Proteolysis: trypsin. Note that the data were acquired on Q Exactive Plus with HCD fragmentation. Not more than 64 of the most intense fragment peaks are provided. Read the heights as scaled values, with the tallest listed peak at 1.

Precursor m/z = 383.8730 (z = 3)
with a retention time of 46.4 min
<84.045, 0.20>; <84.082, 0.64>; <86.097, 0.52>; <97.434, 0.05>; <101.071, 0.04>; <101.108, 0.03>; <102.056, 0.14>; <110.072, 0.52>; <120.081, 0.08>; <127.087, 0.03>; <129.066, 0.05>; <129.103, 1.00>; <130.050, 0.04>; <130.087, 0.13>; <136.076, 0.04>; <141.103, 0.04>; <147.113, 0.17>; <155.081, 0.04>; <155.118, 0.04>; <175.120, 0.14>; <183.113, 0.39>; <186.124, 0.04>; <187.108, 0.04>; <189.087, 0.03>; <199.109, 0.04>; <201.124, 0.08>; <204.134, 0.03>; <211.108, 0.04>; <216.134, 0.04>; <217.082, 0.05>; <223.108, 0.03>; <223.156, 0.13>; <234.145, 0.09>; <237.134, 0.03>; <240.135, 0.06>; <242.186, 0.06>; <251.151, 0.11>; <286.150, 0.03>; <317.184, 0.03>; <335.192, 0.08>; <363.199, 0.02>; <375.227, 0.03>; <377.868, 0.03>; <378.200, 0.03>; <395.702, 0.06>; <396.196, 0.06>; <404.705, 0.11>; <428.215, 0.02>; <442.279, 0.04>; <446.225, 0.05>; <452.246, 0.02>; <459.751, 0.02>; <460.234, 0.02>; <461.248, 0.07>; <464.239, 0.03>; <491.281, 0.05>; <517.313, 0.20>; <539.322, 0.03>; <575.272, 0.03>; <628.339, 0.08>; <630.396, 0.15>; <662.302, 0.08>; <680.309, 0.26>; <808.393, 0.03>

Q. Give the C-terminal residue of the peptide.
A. Lysine (K).

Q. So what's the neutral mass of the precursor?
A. Result 1148.597 Da; calc: (m/z − 1.00728) × 3.

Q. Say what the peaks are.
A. y1-H2O 129.103; imm(K-NH3) 84.082; imm(L/I) 86.097; y6 680.309; imm(E-H2O) 84.045; y1 147.113; a1 102.056; y1-NH3 130.087; y7²⁺ 404.705; y2 234.145; a2 201.124; y3 335.192; y6-H2O 662.302; y8²⁺ 461.248; y7-NH3²⁺ 396.196; y7-H2O²⁺ 395.702; y4-H2O 446.225; b2-H2O 211.108; y2-H2O 216.134; precursor-NH3³⁺ 378.200; y4 464.239; b5-H2O 539.322; precursor-H2O³⁺ 377.868; y5-H2O 575.272; y3-H2O 317.184; imm(K) 101.108; y8-H2O²⁺ 452.246

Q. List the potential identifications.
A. EVLKSEETSK (confidence 0.99)

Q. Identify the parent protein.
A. Ubiquitin-conjugating enzyme E2 K (Ube2k, P61087), residues 15 to 24.

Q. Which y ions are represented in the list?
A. y1, y2, y3, y4, y6, y7 and y8.

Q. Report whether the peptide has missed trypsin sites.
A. The peptide has 1, after K4.